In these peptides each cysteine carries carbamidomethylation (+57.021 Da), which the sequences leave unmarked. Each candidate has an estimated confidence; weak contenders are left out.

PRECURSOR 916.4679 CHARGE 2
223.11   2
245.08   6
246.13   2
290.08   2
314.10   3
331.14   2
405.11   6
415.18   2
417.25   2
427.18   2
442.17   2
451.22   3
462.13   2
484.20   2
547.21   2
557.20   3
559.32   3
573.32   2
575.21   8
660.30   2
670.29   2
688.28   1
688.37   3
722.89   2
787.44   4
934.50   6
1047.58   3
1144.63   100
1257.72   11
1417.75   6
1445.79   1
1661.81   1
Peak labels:
  417.25 y3 +LER
  559.32 y5 +AA
  688.37 y6 +E
  787.44 y7 +V
  934.50 y8 +F
  1047.58 y9 +L
  1144.63 y10 +P
  1257.72 y11 +I
  1417.75 y12 +C
  1661.81 y14 +DQ(deam)
  415.18 b4
  575.21 b5 +C
  557.20 b5-H2O
  670.29 b6-H2O
  547.21 a5
  245.08 int(DQ(deam))
  290.08 int(Q(deam)C)
  405.11 int(DQ(deam)C)
Likeliest peptide: GIDQ(deam)CIPLFVEAALER 0.99
PTMs: deamidation on Q4
Elemental formula: C81H130N20O26S
Monoisotopic mass: 1830.9186 Da
Mass error: +1.5 ppm
Explained intensity: 85%
Protein: Importin-7 (IPO7, O95373)
Precursor neutral mass: 1830.921 Da
Order not fixed by the main ion series: G1-I2, D3-Q4, L14-R16

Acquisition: The biological material was derived from Homo sapiens. Recorded for this sample: run type: fraction series; material: cell lysate tryptic digest; method: 2D SCX-RP UHPLC-MS/MS, long gradients; fraction: SCX 20 mM salt step. Digested with trypsin. MS2 fragmentation method: HCD.